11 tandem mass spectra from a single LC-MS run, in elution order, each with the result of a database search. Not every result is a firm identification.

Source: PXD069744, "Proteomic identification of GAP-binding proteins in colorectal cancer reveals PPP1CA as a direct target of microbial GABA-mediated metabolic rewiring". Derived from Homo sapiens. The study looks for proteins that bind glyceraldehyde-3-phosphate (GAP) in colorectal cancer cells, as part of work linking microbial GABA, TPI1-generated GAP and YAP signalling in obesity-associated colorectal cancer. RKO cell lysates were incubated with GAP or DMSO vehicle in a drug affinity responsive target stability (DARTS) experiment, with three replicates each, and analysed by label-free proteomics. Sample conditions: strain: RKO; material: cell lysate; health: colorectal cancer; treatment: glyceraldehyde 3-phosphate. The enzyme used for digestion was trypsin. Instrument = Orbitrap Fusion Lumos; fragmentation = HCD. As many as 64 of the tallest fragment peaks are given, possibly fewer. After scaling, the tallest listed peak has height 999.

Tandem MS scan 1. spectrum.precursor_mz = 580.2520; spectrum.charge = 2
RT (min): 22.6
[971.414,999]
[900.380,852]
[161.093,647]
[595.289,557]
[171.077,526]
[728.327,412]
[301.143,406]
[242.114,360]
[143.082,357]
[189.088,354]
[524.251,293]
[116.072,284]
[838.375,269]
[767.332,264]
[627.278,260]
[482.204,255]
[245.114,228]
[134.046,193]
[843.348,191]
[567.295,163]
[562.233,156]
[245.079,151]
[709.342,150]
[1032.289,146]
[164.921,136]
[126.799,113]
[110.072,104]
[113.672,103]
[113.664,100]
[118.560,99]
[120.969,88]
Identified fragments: y7 971.414, b2 +TS 189.088, b5 +NMQ 562.233, b2-H2O 171.077, a2 161.093
Sequences that fit:
1. TSNMQYQC[+57.0215]K, 0.80
Precursor neutral mass: 1158.489 Da

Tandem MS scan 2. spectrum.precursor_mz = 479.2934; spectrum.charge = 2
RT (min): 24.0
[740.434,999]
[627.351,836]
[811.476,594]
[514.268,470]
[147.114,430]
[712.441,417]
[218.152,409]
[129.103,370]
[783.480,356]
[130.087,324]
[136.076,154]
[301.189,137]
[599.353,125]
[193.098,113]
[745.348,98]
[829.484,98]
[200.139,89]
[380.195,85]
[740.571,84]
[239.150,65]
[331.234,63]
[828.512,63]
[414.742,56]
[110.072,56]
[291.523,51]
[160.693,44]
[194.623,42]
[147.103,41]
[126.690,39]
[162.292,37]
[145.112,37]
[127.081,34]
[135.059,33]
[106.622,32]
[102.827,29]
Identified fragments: y1 +K 147.114, y2 +A 218.152, y3 +L 331.234, b4 514.268, b5 +I 627.351, b6 +L 740.434, b7 +A 811.476, y1-H2O 129.103, y1-NH3 130.087, y2-H2O 200.139, b2-NH3 239.150, a5 599.353, a6 712.441, a7 783.480
Sequences that fit:
1. VREEILAK, 0.75
Precursor neutral mass: 956.572 Da

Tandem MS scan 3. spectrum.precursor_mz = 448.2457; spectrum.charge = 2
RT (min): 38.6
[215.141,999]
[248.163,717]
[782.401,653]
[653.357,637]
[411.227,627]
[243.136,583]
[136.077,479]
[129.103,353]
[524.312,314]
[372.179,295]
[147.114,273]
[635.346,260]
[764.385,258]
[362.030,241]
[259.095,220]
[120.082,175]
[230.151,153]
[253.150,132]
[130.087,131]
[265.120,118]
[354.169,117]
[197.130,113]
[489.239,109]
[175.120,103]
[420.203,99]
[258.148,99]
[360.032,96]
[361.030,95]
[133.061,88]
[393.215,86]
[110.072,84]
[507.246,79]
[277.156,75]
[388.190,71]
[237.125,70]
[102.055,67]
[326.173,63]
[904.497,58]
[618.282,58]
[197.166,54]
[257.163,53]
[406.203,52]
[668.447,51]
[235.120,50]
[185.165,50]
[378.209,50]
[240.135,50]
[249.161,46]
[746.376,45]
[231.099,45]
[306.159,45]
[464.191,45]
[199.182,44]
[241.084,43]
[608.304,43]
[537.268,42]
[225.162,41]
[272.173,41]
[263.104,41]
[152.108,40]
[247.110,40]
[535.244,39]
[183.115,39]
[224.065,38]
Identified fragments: y1 +K 147.114, y2 +T 248.163, y3 +Y 411.227, y4 +L 524.312, y5 +E 653.357, y6 +E 782.401, b2 +LE 243.136, b3 +E 372.179, y1-H2O 129.103, y1-NH3 130.087, y2-H2O 230.151, y3-H2O 393.215, y5-H2O 635.346, y6-H2O 764.385, b3-H2O 354.169, a2 215.141, int EE-CO 231.099, int YT-CO 237.125, int EE-H2O 241.084, int YT-H2O 247.110, int LY-CO 249.161, int EE 259.095, int YT 265.120, int LY 277.156, int LYT 378.209, int ELY-H2O 388.190, int ELY 406.203, int ELYT 507.246, int EELY 535.244, imm(E) 102.055, imm(Y) 136.077
Sequences that fit:
1. LEELYTK, 0.99
Theoretical neutral mass: 894.4698 Da
Intensity explained: 77%
Precursor neutral mass: 894.477 Da

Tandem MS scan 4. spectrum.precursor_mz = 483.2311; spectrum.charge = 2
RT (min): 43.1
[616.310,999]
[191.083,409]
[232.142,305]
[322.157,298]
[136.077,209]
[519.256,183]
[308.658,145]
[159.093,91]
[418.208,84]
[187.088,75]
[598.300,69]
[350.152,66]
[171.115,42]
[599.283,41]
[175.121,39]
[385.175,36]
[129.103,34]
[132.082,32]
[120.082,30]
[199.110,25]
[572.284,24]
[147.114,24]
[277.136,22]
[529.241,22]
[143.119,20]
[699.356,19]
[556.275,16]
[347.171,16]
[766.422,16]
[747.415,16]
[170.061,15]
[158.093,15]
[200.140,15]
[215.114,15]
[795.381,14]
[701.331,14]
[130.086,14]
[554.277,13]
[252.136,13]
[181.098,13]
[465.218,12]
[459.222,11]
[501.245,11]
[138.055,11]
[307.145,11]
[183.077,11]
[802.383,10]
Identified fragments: y1 +R 175.121, y2 +G 232.142, y3 +D 347.171, y4 +A 418.208, y5 +T 519.256, y6 +P 616.310, y6 2+ 308.658, b2 +YW 350.152, y1-NH3 158.093, y2-NH3 215.114, y5-H2O 501.245, y6-H2O 598.300, y6-NH3 599.283, a2 322.157, int PT-CO 171.115, int PT-H2O 181.098, int PT 199.110, int PTAD 385.175, imm(Y) 136.077, imm(W) 159.093
Sequences that fit:
1. YWPTADGR, 0.99
Theoretical neutral mass: 964.4403 Da
Intensity explained: 75%
Precursor neutral mass: 964.448 Da

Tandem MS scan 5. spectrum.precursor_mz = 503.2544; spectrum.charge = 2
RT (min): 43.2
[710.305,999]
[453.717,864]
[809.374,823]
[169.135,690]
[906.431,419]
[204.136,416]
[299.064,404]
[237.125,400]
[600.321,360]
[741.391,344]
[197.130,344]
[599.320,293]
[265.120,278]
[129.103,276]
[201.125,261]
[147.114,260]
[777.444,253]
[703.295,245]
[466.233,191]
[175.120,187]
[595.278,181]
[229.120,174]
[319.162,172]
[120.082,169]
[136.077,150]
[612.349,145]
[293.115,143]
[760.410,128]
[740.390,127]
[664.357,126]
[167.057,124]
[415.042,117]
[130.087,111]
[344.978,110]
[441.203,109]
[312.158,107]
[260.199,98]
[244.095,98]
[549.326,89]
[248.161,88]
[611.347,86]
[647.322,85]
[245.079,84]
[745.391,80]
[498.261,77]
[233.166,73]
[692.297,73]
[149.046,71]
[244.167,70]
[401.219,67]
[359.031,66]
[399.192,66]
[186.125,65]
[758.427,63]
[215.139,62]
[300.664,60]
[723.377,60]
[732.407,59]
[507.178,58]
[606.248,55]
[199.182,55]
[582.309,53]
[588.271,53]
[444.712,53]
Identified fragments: y1 +K 147.114, y2 +G 204.136, y3 +D 319.162, y4 +F 466.233, y5 +E 595.278, y6 +D 710.305, y7 +V 809.374, y8 +P 906.431, y8 2+ 453.717, b2 +VP 197.130, y1-H2O 129.103, y1-NH3 130.087, y2-H2O 186.125, y6-H2O 692.297, y8-H2O 2+ 444.712, a2 169.135, int DE 245.079, int PVD 312.158, int PVDE 441.203, int DEFD 507.178, int PVDEF 588.271, int PVDEFD 703.295, imm(F) 120.082
Sequences that fit:
1. VPVDEFDGK, 0.99
Theoretical neutral mass: 1004.4815 Da
Intensity explained: 54%
Precursor neutral mass: 1004.494 Da

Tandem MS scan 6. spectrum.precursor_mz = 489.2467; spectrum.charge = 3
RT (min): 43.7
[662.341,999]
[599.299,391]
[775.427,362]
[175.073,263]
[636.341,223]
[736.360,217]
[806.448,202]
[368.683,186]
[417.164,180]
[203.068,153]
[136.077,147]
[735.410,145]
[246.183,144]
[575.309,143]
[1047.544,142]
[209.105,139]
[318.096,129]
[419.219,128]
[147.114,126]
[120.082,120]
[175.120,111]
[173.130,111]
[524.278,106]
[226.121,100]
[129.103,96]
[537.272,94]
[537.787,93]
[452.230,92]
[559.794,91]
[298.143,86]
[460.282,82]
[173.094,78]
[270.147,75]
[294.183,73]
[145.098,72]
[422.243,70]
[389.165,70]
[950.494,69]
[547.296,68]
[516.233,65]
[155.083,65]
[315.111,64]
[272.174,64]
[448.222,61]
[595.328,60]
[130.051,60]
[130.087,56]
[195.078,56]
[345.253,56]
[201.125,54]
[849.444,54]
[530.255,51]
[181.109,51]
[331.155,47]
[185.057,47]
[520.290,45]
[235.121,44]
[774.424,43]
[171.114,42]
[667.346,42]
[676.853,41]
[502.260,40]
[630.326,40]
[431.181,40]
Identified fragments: y1 +K 147.114, y4 +EAL 460.282, y6 +EM[+15.9949] 736.360, y6 2+ 368.683, y7 +L 849.444, b2 +AT 173.094, b4 +SE 389.165, b5 +L 502.260, y1-H2O 129.103, y1-NH3 130.087, b2-H2O 155.083, a2 145.098
Sequences that fit:
1. ATSELDLEM[+15.9949]EALK, 0.90
Theoretical neutral mass: 1464.7018 Da
Intensity explained: 15%
Precursor neutral mass: 1464.718 Da
Likely interfering peptide: ATAVVDGAFK/2 at m/z 489.77, with y2 294.183, y4 422.243, y5 537.272, y6 636.341, y7 735.410, y8 806.448

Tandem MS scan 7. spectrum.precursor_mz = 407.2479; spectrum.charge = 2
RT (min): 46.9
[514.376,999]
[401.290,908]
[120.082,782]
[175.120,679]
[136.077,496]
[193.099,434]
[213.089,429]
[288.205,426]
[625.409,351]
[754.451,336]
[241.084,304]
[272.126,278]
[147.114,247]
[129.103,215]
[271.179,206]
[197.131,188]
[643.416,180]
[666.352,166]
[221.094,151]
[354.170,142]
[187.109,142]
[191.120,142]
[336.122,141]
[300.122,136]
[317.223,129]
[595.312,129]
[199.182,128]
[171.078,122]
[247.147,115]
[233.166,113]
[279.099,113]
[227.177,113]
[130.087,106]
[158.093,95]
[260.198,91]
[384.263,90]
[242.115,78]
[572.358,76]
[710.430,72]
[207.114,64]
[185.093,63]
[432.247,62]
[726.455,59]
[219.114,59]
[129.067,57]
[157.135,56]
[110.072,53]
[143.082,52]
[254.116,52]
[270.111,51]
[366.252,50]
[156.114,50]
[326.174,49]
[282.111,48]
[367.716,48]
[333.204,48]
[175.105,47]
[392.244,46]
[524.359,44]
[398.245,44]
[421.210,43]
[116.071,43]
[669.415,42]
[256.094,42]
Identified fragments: y1 +R 175.120, y2 +I 288.205, y3 +L 401.290, b2 +PV 197.131, y1-NH3 158.093, y2-NH3 271.179, y3-NH3 384.263, precursor-H2O 2+ 398.245
Sequences that fit:
1. PVSELIR, 0.50
2. [-17.0265]-QTLSILR, 0.05
More than one peptide fits the precursor and some of the fragments.
Precursor neutral mass: 812.481 Da

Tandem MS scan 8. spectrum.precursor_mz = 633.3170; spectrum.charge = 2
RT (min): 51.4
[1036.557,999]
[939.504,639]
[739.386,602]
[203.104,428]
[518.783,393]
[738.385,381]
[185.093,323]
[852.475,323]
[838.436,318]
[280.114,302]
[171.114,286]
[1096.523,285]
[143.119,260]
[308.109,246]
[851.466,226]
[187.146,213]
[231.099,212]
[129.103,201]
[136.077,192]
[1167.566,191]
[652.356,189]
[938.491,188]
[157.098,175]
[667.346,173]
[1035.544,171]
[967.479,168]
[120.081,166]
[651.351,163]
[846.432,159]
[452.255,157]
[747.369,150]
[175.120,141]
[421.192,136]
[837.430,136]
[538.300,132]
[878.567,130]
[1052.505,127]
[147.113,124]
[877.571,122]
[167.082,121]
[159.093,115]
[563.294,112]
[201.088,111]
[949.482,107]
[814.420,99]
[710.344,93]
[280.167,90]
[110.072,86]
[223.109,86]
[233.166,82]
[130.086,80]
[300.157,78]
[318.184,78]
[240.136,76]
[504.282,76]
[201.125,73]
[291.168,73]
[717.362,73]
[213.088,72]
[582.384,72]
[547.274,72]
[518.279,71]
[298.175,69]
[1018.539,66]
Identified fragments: y1 +K 147.113, y4 +GTF 452.255, y6 +AQ 651.351, y7 +W 837.430, b2 +VA 171.114, b3 +E 300.157, y1-H2O 129.103, y1-NH3 130.086, a2 143.119, imm(F) 120.081, imm(W) 159.093
Sequences that fit:
1. VAEEWAQGTFK, 0.90
Theoretical neutral mass: 1264.6088 Da
Intensity explained: 15%
Precursor neutral mass: 1264.619 Da
Likely interfering peptide: TEPSIAEYTVR/2 at m/z 633.33, with y1 175.120, b2 231.099, y4 538.300, y5 667.346, y6 738.385, y7 851.466

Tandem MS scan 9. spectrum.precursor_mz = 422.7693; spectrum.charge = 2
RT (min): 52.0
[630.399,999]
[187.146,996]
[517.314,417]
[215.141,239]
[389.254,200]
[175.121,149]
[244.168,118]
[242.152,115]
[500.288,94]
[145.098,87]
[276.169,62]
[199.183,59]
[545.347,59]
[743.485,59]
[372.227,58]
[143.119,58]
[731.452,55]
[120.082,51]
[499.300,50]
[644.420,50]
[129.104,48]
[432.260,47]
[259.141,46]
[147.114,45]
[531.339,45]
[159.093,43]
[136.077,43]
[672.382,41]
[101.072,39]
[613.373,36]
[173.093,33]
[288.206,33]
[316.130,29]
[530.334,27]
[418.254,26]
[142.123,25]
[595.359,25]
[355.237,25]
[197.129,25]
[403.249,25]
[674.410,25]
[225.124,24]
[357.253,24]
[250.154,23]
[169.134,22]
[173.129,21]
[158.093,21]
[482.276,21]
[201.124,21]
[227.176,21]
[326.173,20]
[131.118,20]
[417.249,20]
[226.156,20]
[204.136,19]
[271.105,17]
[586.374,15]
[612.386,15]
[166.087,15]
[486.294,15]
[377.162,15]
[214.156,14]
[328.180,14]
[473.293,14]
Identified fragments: y1 +R 175.121, y2 +T 276.169, y3 +L 389.254, y4 +Q 517.314, y5 +L 630.399, y6 +L 743.485, b2 +TL 215.141, y1-NH3 158.093, y2-NH3 259.141, y3-NH3 372.227, y4-H2O 499.300, y4-NH3 500.288, y4-H2O 2+ 250.154, y5-H2O 612.386, y5-NH3 613.373, b2-H2O 197.129, a2 187.146, int LL-CO 199.183, int LQ-CO 214.156, int LL 227.176, int LQ 242.152, int LLQ 355.237, imm(Q) 101.072
Sequences that fit:
1. TLLQLTR, 0.99
Theoretical neutral mass: 843.5178 Da
Intensity explained: 73%
Precursor neutral mass: 843.524 Da

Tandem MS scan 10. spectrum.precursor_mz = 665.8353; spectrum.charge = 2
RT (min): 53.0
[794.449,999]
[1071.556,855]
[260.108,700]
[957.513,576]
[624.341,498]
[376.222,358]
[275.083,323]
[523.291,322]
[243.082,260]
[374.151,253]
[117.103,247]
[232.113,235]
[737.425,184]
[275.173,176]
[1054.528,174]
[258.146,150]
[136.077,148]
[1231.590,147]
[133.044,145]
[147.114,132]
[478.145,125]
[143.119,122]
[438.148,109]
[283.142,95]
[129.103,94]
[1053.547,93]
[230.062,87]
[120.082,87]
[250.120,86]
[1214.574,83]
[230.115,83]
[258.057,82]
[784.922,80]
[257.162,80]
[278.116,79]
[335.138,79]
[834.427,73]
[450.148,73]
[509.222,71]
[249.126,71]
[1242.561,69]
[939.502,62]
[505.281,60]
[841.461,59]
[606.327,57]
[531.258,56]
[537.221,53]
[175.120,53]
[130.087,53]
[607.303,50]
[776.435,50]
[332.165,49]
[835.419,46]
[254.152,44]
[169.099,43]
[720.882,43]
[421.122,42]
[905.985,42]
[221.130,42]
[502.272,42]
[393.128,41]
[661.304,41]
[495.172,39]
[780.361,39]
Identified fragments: y1 +K 147.114, y2 +Q 275.173, y3 +T 376.222, y4 +F 523.291, y5 +T 624.341, y6 +L 737.425, y7 +G 794.449, y8 +Y 957.513, y9 +N 1071.556, y10 +C[+57.0215] 1231.590, b2 +VC[+57.0215] 260.108, b3 +N 374.151, b4 +Y 537.221, y1-H2O 129.103, y1-NH3 130.087, y2-H2O 257.162, y2-NH3 258.146, y4-H2O 505.281, y5-H2O 606.327, y7-H2O 776.435, y8-H2O 939.502, y9-H2O 1053.547, y9-NH3 1054.528, a2 232.113, a4 509.222, int TF-CO 221.130, int TQ 230.115, int TF 249.126, int NY-CO 250.120, int C[+57.0215]N 275.083, int NY 278.116, int NYG 335.138, int C[+57.0215]NY 438.148, int C[+57.0215]NYG 495.172, imm(F) 120.082, imm(C(cam)) 133.044, imm(Y) 136.077
Sequences that fit:
1. VC[+57.0215]NYGLTFTQK, 0.99
Theoretical neutral mass: 1329.6387 Da
Intensity explained: 79%
Precursor neutral mass: 1329.656 Da

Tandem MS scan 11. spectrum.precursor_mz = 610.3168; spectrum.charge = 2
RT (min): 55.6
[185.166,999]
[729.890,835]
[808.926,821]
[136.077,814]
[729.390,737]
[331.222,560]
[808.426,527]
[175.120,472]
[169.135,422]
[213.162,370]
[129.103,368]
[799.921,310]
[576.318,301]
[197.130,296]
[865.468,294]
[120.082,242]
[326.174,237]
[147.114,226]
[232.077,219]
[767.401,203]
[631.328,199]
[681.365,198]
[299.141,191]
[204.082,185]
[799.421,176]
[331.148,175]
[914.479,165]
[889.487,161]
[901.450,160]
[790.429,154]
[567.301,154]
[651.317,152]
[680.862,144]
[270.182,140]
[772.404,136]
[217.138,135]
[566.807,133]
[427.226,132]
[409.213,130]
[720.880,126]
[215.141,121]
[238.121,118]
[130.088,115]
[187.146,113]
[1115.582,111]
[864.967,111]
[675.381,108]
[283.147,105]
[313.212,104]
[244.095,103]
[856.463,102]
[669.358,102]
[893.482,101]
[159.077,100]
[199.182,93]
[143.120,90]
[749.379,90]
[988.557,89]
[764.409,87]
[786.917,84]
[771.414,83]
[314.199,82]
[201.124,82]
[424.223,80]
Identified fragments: y1 +K 147.114, y6 576.318, y7 +V 675.381, y8 +D 790.429, y9 +V 889.487, y10 +V 988.557, b2 +C[+57.0215]A 232.077, b3 +V 331.148, y1-H2O 129.103, y1-NH3 130.088, y2-NH3 201.124, y8-H2O 772.404, a2 204.082, imm(F) 120.082
Sequences that fit:
1. C[+57.0215]AVVDVPFGGAK, 0.80
Precursor neutral mass: 1218.619 Da